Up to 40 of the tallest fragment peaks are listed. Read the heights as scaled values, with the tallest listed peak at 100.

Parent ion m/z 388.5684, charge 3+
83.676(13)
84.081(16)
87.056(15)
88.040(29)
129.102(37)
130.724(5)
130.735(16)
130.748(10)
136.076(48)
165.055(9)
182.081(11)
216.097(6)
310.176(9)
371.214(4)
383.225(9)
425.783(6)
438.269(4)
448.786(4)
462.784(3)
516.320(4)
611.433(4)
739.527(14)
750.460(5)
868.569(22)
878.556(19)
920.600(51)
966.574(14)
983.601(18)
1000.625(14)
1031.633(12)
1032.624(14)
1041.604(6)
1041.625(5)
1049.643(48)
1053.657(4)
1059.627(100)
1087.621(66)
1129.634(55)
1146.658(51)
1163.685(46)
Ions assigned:
* 182.081 = y_1 +Y
* 310.176 = y_2 +K
* 438.269 = y_3 +K
* 920.600 = y_7
* 1049.643 = y_8 +E
* 1031.633 = y_8-H2O
* 1032.624 = y_8-NH3
* 516.320 = y_8-H2O++
* 87.056 = a_1
* 216.097 = a_2
* 1163.685 = p
* 84.081 = immonium K-NH3
* 136.076 = immonium Y
Likeliest peptide: NEVRKVKKY
Est. probability: 99%
Modified residues: none; Elemental formula: C52H90N16O14; Calculated monoisotopic mass: 1162.6822 Da; Precursor mass error: +1.0 ppm; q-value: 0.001; Protein: Inosine-5'-monophosphate dehydrogenase 2 (IMPDH2, P12268); Species: Homo sapiens; Observed mass: 1162.683 Da

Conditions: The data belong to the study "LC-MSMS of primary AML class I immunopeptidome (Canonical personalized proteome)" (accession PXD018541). Derived from Homo sapiens. Sample conditions: material: leukemic blasts; clinical group: acute myeloid leukemia; extract: MHC class I peptides. The peptides under study were measured in the absence of a protease digestion step. Instrument used: Q Exactive HF.